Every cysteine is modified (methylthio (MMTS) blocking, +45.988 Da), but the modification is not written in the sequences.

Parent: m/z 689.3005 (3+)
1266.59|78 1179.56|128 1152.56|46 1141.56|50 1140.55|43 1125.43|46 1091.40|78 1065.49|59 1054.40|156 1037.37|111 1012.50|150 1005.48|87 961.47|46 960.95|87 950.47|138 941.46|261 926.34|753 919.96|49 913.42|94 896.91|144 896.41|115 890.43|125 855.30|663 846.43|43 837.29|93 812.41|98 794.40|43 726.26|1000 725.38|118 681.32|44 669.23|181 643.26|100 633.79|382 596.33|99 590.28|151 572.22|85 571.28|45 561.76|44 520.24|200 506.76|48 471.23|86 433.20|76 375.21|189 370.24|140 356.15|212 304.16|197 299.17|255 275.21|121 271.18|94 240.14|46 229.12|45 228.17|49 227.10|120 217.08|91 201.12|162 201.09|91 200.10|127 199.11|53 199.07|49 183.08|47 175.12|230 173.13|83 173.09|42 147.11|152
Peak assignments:
- 173.09: int. EA-CO
- 175.12: y1
- 183.08: int. EA-H2O
- 199.07: int. ES-H2O
- 199.11: int. PE-CO
- 200.10: int. AQ
- 201.09: int. EA
- 217.08: int. ES
- 227.10: int. PE
- 228.17: b2
- 240.14: int. AAP
- 271.18: int. KAA
- 304.16: y2
- 356.15: int. PEE
- 370.24: b4
- 433.20: y3
- 471.23: b9 2+
- 506.76: b10 2+
- 520.24: y4
- 572.22: int. PEESE
- 596.33: b6
- 643.26: int. PEESEA
- 669.23: y5
- 725.38: b7
- 726.26: y6
- 794.40: b8-H2O
- 812.41: b8
- 837.29: y7-H2O
- 855.30: y7
- 926.34: y8
- 941.46: b9
- 1012.50: b10
- 1037.37: y9-NH3
- 1054.40: y9
- 1125.43: y10
- 1140.55: b11
- 1141.56: b11 isotope
Top candidate: VKAAPEESEAQAEGCSEER - 99%
Modified residues: only the fixed ones
Elemental formula: C81H132N24O35S2
Monoisotopic mass: 2064.8728 Da
Error: +3.3 ppm
Share of listed intensity explained: 67%
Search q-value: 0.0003
Source protein: H/ACA ribonucleoprotein complex subunit 2 (Nhp2, Q9CRB2)
Location: 4-22
Order not shown by the fragments: V1-K2, P5-E6

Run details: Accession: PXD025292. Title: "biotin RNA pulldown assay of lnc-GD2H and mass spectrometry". This sample is of Mus musculus origin. Recorded for this sample: strain: C2C12; material: myoblast cell protein extract; treatment: biotinylated lnc-GD2H RNA pulldown; extract: streptavidin RNA pulldown, excised gel band. The digest was prepared with trypsin. Note that the instrument was Q Exactive.